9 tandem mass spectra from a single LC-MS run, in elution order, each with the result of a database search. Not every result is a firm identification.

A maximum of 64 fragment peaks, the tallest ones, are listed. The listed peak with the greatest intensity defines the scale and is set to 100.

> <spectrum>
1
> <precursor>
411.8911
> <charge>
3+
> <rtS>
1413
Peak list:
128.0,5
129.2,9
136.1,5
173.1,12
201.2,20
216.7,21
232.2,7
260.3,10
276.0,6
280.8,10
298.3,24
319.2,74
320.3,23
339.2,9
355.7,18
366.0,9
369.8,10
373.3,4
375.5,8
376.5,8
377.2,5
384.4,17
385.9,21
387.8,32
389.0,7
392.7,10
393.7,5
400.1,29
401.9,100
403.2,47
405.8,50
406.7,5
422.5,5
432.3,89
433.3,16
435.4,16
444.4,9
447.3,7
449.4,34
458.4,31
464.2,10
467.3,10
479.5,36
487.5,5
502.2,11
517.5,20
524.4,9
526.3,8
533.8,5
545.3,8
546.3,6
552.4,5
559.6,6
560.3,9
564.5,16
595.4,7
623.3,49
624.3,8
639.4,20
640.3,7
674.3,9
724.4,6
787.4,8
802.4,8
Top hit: KAGPLGN[+0.9840]YLSGR - confident
Monoisotopic mass: 1232.6513 Da; Error: +0.1 ppm
Fragment annotation: y2 (232.2); y3 (319.2); y4 (432.3); y4(2+) (216.7); y5 (595.4); y5(2+) (298.3); y6(2+) (355.7); y7(2+) (384.4); b3(2+) (129.2); b5 (467.3); b6 (524.4); b7 (639.4); b8 (802.4); b8(2+) (401.9); b9(2+) (458.4); b10(2+) (502.2); b8-H2O(2+) (392.7); b9-H2O(2+) or b5-H2O (449.4); immonium Y (136.1); y4 isotope (433.3); b7 isotope (640.3)

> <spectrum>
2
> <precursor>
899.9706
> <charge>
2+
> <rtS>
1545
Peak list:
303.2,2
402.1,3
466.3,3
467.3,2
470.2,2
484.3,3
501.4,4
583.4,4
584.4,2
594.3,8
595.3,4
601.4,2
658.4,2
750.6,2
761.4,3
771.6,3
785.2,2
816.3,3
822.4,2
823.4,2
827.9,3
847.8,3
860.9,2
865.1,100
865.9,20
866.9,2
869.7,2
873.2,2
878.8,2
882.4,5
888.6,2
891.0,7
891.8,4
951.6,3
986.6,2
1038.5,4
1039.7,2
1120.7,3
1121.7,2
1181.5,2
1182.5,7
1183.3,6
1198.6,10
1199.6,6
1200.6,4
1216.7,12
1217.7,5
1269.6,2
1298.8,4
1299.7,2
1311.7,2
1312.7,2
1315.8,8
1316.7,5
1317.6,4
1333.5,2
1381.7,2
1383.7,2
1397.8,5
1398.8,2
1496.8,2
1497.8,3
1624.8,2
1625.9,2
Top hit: AVEAIVN[+0.9840]DNTGNVVVQR - likely or AVEAIVNDNTGN[+0.9840]VVVQR - unlikely or AVEAIVNDN[+0.9840]TGNVVVQR - unlikely
Source protein: ATP-dependent 6-phosphofructokinase (pfkA, A0AAC9QW46); Residues: 270-286
Fragment annotation for the leading candidate: y2 (303.2); y4 (501.4); y7 (771.6); y9 (986.6); y11 (1216.7); y12 (1315.8); b14 (1397.8); b15 (1496.8); y11-H2O (1198.6); b5-H2O (466.3); b12-NH3 (1182.5); prec-H2O(2+) (891.0); y11 isotope (1217.7); y12 isotope (1316.7); b14 isotope (1398.8)

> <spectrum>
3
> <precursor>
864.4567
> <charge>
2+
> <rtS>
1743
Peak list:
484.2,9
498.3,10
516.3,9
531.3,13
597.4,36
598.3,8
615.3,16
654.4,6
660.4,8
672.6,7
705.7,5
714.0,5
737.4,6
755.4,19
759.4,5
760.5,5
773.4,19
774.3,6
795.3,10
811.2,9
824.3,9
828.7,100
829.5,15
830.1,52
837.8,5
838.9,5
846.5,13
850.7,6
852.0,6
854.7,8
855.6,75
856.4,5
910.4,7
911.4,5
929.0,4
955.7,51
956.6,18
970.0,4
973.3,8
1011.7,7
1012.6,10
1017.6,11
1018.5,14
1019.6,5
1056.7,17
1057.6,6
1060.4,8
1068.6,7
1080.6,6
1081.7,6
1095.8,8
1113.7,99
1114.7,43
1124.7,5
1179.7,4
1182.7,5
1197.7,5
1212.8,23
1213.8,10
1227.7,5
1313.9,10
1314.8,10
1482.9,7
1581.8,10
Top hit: DGELTVGTPVVEN[+0.9840]AVVK - probable
Monoisotopic mass: 1726.8989 Da; Error: -0.0 ppm; Source protein: Large ribosomal subunit protein bL21 (rplU, A0AAC9QWN6); Residues: 45-61
Fragment annotation: y5 (531.3); y6 (660.4); y7 (759.4); y9 (955.7); y10 (1056.7); y11 (1113.7); y12 (1212.8); y13 (1313.9); y14(2+) (714.0); b5 (516.3); b6 (615.3); b8 (773.4); b11 (1068.6); b12 (1197.7); b15 (1482.9); b16 (1581.8); y11-H2O (1095.8); b5-H2O (498.3); b6-H2O (597.4); b7-H2O (654.4); b8-H2O (755.4); b12-H2O (1179.7); prec-H2O(2+) (855.6); b6-H2O isotope (598.3); b8 isotope (774.3); y9 isotope (956.6); y10 isotope (1057.6); y11 isotope (1114.7); y12 isotope (1213.8); y13 isotope (1314.8)

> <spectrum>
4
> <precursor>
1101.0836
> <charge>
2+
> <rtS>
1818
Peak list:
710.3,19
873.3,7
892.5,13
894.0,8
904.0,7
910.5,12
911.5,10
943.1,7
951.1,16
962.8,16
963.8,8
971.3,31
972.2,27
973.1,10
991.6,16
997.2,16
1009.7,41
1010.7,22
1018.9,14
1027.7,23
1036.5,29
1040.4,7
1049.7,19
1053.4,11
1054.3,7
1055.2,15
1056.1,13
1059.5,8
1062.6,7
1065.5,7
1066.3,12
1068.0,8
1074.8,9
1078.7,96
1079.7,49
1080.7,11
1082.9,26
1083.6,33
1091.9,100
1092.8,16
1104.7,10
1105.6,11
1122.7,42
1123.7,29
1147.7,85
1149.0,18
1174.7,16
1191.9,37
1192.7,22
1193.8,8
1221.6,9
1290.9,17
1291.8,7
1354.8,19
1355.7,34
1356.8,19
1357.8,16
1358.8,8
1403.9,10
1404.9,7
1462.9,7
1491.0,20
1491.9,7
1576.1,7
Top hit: EAVSAHDSLVLPELLNHDIK isolated at M+1 - probable
Monoisotopic mass: 2199.1535 Da
Fragment annotation: y9 (1078.7); y10 (1191.9); y11 (1290.9); y12 (1403.9); y13 (1491.0); y17(2+) (951.1); b7 (710.3); b9 (910.5); b10 (1009.7); b11 (1122.7); b18(2+) (971.3); y10-NH3 (1174.7); b9-H2O (892.5); b10-H2O (991.6); b11-H2O (1104.7); prec-H2O(2+) (1091.9); b10 isotope (1010.7); y9 isotope (1079.7); b11 isotope (1123.7); y10 isotope (1192.7); y11 isotope (1291.8); y12 isotope (1404.9); y13 isotope (1491.9)

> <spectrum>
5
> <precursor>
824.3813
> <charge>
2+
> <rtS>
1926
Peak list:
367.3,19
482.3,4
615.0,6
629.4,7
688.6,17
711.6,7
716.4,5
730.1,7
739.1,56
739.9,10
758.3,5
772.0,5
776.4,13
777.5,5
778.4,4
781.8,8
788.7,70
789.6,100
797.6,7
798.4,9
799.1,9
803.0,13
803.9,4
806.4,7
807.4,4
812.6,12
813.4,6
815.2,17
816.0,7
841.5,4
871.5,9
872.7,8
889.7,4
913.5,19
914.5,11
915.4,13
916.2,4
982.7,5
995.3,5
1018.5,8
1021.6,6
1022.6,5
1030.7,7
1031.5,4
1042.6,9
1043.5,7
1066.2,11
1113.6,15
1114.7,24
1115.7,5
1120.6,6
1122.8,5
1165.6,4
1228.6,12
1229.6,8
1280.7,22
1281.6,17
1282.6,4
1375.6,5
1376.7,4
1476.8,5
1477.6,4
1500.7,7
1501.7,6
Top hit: AVTFDAEHFFDGYK isolated at M+1 - confident
Monoisotopic mass: 1645.7413 Da
Fragment annotation: y3 (367.3); y4 (482.3); y5 (629.4); y6 (776.4); y7 (913.5); y8 (1042.6); y9 (1113.6); y10 (1228.6); y10(2+) (615.0); y11 (1375.6); y11(2+) (688.6); y12 (1476.8); y12(2+) (739.1); y13(2+) (788.7); b8 (871.5); b9 (1018.5); b10 (1165.6); b11 (1280.7); b13 (1500.7); y6-H2O (758.3); b7-H2O (716.4); prec-H2O(2+) (815.2); y6 isotope (777.5); y7 isotope (914.5); y8 isotope (1043.5); y10 isotope (1229.6); b11 isotope (1281.6); y11 isotope (1376.7); y12 isotope (1477.6); b13 isotope (1501.7)

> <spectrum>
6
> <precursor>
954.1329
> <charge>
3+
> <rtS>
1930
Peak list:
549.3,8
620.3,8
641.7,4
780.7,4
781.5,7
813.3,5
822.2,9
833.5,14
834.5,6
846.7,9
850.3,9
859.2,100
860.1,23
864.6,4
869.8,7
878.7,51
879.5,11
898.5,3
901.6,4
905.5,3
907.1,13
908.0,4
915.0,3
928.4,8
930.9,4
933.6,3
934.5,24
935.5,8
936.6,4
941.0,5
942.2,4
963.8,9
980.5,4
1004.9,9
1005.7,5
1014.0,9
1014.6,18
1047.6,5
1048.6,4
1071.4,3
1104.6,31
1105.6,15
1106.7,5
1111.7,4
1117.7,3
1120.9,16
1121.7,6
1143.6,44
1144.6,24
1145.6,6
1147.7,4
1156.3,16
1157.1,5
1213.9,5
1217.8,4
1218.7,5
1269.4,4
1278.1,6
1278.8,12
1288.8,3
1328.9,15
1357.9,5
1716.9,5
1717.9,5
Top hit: GAHGIEGTEAGYPPFSALGITNVADETGK isolated at M+1 - confident
Monoisotopic mass: 2858.3723 Da
Fragment annotation: y5 (549.3); y6 (620.3); y8 (833.5); y9 (934.5); y10 (1047.6); y11 (1104.6); y12 (1217.8); y13 (1288.8); y17 (1716.9); y17(2+) (859.2); y20(2+) (1004.9); b11 (980.5); b12 (1143.6); b17(2+) (822.2); b18(2+) (878.7); b19(2+) (907.1); b20(2+) (963.8); b21(2+) (1014.0); b23(2+) (1120.9); b24(2+) (1156.3); b25(2+) (1213.9); b26(2+) (1278.1); b27(2+) (1328.9); b10-H2O (905.5); y17-H2O(2+) or y17-NH3(2+) (850.3); y8 isotope (834.5); y9 isotope (935.5); y10 isotope (1048.6); y11 isotope (1105.6); b12 isotope (1144.6); y17 isotope (1717.9)

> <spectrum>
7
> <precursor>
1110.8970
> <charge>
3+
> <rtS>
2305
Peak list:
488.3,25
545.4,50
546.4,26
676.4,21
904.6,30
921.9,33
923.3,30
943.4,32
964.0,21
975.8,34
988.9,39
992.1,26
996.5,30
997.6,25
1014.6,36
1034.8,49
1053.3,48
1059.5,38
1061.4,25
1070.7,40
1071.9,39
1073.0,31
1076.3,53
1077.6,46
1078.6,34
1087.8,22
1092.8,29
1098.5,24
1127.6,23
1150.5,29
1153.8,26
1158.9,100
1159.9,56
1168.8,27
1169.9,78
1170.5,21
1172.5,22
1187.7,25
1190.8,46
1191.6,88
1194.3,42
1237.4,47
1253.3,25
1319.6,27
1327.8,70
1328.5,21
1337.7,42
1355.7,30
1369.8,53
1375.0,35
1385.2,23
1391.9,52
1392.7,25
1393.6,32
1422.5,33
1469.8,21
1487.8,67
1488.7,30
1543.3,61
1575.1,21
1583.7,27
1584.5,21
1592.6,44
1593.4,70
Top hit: VSEGTIAVVSAGTSDIPVAEEAAVTAEVMGNQVK isolated at M+1 - probable
Monoisotopic mass: 3328.6708 Da
Fragment annotation: y4 (488.3); y5 (545.4); y6 (676.4); y8 (904.6); y18(2+) (921.9); y23(2+) (1158.9); y24(2+) (1194.3); b11 (1014.6); b13 (1172.5); b16 (1487.8); b24(2+) (1127.6); b28(2+) (1327.8); b29(2+) (1393.6); b33(2+) (1592.6); b11-H2O (996.5); b16-H2O or b31-H2O(2+) (1469.8); b16 isotope (1488.7)

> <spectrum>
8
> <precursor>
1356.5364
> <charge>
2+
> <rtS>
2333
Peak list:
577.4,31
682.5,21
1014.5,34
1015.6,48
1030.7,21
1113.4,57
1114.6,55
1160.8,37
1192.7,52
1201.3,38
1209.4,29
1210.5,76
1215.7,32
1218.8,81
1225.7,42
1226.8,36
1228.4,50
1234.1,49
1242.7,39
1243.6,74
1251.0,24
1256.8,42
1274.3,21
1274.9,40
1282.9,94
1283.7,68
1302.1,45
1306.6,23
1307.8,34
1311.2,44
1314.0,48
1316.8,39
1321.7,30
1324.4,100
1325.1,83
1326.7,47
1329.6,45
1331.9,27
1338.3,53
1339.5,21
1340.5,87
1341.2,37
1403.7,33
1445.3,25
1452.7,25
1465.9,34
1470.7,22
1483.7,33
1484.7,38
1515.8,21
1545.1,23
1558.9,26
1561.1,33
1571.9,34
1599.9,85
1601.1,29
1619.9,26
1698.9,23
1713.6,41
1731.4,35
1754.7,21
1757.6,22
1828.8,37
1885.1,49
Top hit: MLDM[+15.9949]FDDNDDIQEVWHNWNEE isolated at M+1 - probable or M[+15.9949]LDMFDDNDDIQEVWHNWNEE isolated at M+1 - unlikely
Monoisotopic mass: 2710.0588 Da
Fragment annotation for the leading candidate: y4 (577.4); y7 (1014.5); y9 (1242.7); y11 (1483.7); y13 (1713.6); y19(2+) (1234.1); b10 (1228.4); b12-NH3 (1452.7); y8 or b9 (1113.4); y11 isotope (1484.7)

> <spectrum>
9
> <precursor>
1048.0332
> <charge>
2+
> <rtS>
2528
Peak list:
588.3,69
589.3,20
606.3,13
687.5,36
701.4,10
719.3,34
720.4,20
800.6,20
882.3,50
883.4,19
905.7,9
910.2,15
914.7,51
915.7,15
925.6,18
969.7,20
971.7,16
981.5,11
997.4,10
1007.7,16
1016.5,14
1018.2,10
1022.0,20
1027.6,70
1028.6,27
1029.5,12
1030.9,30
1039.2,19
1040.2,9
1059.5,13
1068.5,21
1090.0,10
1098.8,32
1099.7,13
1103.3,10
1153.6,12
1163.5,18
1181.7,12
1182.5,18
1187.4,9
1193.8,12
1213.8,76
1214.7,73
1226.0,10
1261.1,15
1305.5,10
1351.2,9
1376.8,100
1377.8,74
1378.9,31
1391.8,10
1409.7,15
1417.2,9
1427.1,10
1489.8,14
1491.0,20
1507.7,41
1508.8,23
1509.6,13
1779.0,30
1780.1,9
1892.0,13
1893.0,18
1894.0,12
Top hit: VFDDEIYN[+0.9840]ALNLVGDVLGK - confident
Monoisotopic mass: 2094.0521 Da; Error: -0.1 ppm
Fragment annotation: y6 (588.3); y7 (687.5); y8 (800.6); y9 (914.7); y10 (1027.6); y11 (1098.8); y12 (1213.8); y13 (1376.8); b5 (606.3); b6 (719.3); b7 (882.3); b8 (997.4); b9 (1068.5); b10 (1181.7); b13 (1507.7); b16 (1779.0); b17 (1892.0); b6-H2O (701.4); b10-H2O (1163.5); b12-NH3 (1391.8); a10 (1153.6); y14 or b13-H2O (1489.8); prec-H2O(2+) (1039.2); y6 isotope (589.3); b6 isotope (720.4); b7 isotope (883.4); y9 isotope (915.7); y10 isotope (1028.6); y11 isotope (1099.7); y12 isotope (1214.7); y13 isotope (1377.8); b13 isotope (1508.8); b16 isotope (1780.1); b17 isotope (1893.0)

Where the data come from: Source species: Eubacterium limosum. Recorded for this sample: strain: ATCC 8486; material: cells; medium: defined medium with 50 mM proline betaine; treatment: growth substrate proline betaine. Cleaved with trypsin. Which instrument? Orbitrap Fusion. Fragments were measured at unit resolution, so match them within 0.5 m/z.